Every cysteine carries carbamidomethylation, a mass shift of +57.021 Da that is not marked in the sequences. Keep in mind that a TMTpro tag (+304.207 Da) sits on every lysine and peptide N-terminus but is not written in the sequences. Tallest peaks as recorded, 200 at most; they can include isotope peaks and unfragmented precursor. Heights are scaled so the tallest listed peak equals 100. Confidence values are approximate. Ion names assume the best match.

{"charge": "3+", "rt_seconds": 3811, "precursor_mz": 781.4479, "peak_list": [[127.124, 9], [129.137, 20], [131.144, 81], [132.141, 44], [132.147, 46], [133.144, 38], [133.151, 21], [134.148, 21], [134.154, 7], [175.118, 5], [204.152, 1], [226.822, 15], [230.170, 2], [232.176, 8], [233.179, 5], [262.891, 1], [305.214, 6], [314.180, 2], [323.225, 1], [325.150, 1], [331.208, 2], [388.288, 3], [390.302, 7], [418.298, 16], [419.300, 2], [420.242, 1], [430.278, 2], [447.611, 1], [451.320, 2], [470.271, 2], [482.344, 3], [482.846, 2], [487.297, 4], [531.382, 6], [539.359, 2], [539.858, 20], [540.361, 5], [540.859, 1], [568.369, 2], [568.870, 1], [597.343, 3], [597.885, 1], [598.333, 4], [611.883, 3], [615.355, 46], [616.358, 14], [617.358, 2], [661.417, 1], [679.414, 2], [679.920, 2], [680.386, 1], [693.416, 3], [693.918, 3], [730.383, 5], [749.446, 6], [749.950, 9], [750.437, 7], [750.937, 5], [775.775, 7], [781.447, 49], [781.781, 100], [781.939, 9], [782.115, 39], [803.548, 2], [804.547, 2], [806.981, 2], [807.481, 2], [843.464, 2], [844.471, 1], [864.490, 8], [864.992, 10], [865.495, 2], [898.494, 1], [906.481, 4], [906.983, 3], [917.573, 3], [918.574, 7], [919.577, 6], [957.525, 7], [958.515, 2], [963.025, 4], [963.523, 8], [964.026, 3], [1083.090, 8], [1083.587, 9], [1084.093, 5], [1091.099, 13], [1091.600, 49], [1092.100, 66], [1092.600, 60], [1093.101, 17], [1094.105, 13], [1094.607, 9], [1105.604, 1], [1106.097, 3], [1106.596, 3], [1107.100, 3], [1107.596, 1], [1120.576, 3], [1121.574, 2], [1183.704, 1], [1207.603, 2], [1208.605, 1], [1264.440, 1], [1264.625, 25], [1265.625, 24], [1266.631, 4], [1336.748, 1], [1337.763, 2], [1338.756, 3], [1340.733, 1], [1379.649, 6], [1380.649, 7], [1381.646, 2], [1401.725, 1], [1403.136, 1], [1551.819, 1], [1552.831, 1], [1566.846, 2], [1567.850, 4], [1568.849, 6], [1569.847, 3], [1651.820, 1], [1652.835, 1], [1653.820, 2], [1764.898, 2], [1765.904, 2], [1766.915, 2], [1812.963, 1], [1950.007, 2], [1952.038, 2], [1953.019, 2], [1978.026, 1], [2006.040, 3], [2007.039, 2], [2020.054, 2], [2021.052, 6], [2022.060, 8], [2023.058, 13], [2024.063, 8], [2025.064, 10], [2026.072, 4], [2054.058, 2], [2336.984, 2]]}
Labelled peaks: 781.781 precursor^3+ isotope, 131.144 tag reporter, 781.447 precursor^3+, 132.147 tag reporter, 615.355 y6, 132.141 tag reporter, 782.115 precursor^3+ 2nd isotope, 133.144 tag reporter, 1264.625 y12, 1265.625 y12 isotope, 133.151 tag reporter, 134.148 tag reporter, 129.137 tag reporter, 539.858 b4^2+, 418.298 b1, 616.358 y6 isotope, 864.992 b10^2+ isotope, 127.124 tag reporter, 963.523 y15^2+ isotope, 864.490 b10^2+, 134.154 tag reporter, 390.302 a1, 750.437 b8^2+, 775.775 precursor-17^3+, 1380.649 y13 isotope, 1379.649 y13, 531.382 b2, 305.214 cleaved tag, 540.361 b4^2+ isotope, 730.383 y7, 175.118 y1, 750.937 b8^2+ isotope, 1266.631 y12 2nd isotope, 487.297 y5, 963.025 y15^2+, 598.333 y6-17, 906.481 y14^2+, 906.983 y14^2+ isotope, 1120.576 y10, 482.344 b3^2+, 964.026 y15^2+ 2nd isotope, 693.416 b7^2+, 693.918 b7^2+ isotope, 611.883 b6^2+, 482.846 b3^2+ isotope, 1121.574 y10 isotope, 865.495 b10^2+ 2nd isotope, 419.300 b1 isotope, 568.369 b5^2+, 1207.603 y11, 331.208 y3, 314.180 y3-17, 806.981 b9^2+, 807.481 b9^2+ isotope, 843.464 y8, 430.278 y4, 617.358 y6 2nd isotope, 470.271 y5-17, 1381.646 y13 2nd isotope, 661.417 internal-IKD, 1208.605 y11 isotope, 540.859 b4^2+ 2nd isotope, 568.870 b5^2+ isotope, 844.471 y8 isotope
Match: IIKDGSYNIDQGVGVR
Conf.: firm
Elemental formula: C91[13C]14H174N24[15N]4O31
Share of listed intensity explained: 63%
Cleavages seen: 14 of 15
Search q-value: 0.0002
Observed mass: 2341.322 Da

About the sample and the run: Digest: trypsin. The measurements were made on Orbitrap Fusion Lumos.